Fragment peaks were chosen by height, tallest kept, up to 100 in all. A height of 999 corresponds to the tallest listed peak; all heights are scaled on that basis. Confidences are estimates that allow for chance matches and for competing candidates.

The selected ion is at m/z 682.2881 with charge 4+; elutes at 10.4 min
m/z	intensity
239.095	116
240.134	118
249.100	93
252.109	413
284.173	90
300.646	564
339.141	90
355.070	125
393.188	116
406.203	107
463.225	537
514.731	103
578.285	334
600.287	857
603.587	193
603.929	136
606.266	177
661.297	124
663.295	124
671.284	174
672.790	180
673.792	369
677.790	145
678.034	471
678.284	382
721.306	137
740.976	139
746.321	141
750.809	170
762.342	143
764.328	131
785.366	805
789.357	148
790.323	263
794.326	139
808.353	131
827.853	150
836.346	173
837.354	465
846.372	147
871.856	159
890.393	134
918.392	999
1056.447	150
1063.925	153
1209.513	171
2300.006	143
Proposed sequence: SGQ[+0.9840]SSRGEQHGSSSGSSSSYGQHGSGSR (about even, 50%); SGQSSRGEQ[+0.9840]HGSSSGSSSSYGQHGSGSR (less likely, 35%)
Taxon: Homo sapiens | Measured neutral mass: 2725.123 Da
Ions assigned, taking the likeliest candidate: 918.39 [b_9] | 600.29 [y_6] | 785.37 [y_8] | 300.65 [y_6^2] | 463.23 [y_5] | 678.03 [precursor-NH3^4] | 837.35 [b_18-H2O^2] | 678.28 [b_14-H2O^2] | 790.32 [b_8] | 603.59 [y_19^3] | 836.35 [y_18^2] | 1209.51 [y_12] | 750.81 [b_16-NH3^2] | 1063.93 [b_22^2] | 827.85 [y_18-NH3^2] | 789.36 [y_24^3] | 677.79 [precursor-H2O^4] | 762.34 [a_8] | 794.33 [b_17-NH3^2] | 890.39 [a_9] | 764.33 [y_16^2] | 661.30 [b_7] | 393.19 [y_8^2] | 406.20 [y_4] | 339.14 [int. HGSG]

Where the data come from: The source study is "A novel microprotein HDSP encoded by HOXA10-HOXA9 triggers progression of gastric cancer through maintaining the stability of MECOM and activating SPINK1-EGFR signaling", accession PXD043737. Organism(s): Homo sapiens. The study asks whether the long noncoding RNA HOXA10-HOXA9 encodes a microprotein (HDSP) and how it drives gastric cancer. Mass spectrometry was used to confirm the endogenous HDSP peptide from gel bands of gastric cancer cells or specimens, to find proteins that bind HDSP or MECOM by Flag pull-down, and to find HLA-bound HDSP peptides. Digestion was done with trypsin. Which instrument and fragmentation? Q Exactive HF and HCD.